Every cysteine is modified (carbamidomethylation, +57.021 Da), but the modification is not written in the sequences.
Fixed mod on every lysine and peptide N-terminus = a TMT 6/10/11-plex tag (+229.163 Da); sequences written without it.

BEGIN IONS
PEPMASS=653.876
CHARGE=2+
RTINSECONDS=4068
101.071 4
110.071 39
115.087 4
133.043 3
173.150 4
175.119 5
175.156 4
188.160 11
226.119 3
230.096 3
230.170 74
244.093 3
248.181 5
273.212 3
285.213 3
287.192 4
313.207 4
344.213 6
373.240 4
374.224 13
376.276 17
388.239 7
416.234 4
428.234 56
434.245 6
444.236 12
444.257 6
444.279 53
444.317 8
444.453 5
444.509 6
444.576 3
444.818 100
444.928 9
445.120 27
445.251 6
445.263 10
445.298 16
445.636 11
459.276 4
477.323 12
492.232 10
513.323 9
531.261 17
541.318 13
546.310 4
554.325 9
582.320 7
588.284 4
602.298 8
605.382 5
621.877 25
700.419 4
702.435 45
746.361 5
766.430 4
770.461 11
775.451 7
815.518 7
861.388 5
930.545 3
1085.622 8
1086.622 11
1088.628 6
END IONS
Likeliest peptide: M(+15.99)DIPQTK (90%)
Theoretical neutral mass: 1305.7368 Da
Intensity explained: 34%
Bonds covered: 6 of 6
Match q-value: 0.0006
Species: Homo sapiens
Neutral mass: 1305.737 Da
Residues whose order the peaks leave open: none
Marked peaks: cleaved tag at 230.170 | b2-CH4SO at 428.234 | y4 at 702.435 | p-CH4SO 2+ at 621.877 | y1 at 376.276 | b3-CH4SO at 541.318 | y2 at 477.323 | b2 at 492.232 | y5 at 815.518 | y3 at 605.382 | b5-CH4SO at 766.430 | imm. Q at 101.071 | y6 at 930.545

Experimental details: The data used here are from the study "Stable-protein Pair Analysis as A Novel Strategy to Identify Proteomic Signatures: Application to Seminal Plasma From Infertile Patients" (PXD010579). Sample organism: Homo sapiens. Cell-free seminal plasma; reduction with TCEP, alkylation with IAA, acetone precipitation, trypsin digestion; TMT 10-plex labelling, C18 clean-up; nano-LC C18 320 min gradient on LTQ-Orbitrap Velos, positive mode, top-50 HCD MS2. The protease here was trypsin. Acquisition details: instrument LTQ Orbitrap Velos, fragmentation HCD.